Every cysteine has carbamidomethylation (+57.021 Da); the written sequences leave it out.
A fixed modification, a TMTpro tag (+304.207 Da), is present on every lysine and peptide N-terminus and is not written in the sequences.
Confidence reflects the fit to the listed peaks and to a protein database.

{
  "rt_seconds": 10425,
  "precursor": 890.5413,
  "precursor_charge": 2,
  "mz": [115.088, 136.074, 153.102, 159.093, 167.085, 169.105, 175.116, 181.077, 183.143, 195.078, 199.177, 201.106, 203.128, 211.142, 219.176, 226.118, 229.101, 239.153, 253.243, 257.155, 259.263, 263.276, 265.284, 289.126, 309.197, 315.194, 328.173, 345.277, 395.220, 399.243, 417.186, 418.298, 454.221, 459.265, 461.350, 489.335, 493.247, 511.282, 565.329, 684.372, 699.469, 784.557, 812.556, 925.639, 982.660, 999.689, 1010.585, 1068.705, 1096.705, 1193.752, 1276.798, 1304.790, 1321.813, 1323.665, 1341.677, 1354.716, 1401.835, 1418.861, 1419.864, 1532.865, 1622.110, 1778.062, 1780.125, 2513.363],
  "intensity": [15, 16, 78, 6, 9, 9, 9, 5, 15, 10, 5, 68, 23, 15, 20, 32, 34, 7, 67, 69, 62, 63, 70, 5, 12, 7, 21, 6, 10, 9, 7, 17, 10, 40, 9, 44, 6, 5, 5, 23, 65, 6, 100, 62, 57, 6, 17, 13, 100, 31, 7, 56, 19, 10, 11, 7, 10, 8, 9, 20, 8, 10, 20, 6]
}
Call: LAPLLLGNPQPMVL (very high)
Modifications: only the fixed ones
Elemental formula: C77[13C]7H143N17[15N]2O20S
Error: +1.5 ppm
Backbone bonds with an ion: 10 of 13
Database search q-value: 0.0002
Measured neutral mass: 1779.068 Da
Peak assignments: 1096.71 (b8), 812.56 (b5), 201.11 (int. PM-CO), 699.47 (b4), 925.64 (b6), 982.66 (b7), 1304.79 (b10-NH3), 489.34 (b2), 459.27 (y4), 229.10 (int. PM), 226.12 (int. PQ), 1193.75 (b9), 684.37 (y6), 1532.87 (b12-NH3), 1321.81 (b10), 418.30 (b1), 211.14 (int. PL), 1068.71 (a8), 1401.84 (b11-NH3), 1419.86 (b11 isotope), 1418.86 (b11), 784.56 (a5)

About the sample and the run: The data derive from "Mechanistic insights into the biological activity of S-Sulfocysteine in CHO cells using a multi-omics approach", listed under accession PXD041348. Biological source: Cricetulus griseus. Sample conditions: run type: fraction series; strain: CHO-K1 GS; material: cells; extract: tryptic peptides, high pH reversed-phase fraction; fraction: fraction 4. The proteins had been digested by trypsin. The mass spectrometer used for acquisition was timsTOF Pro.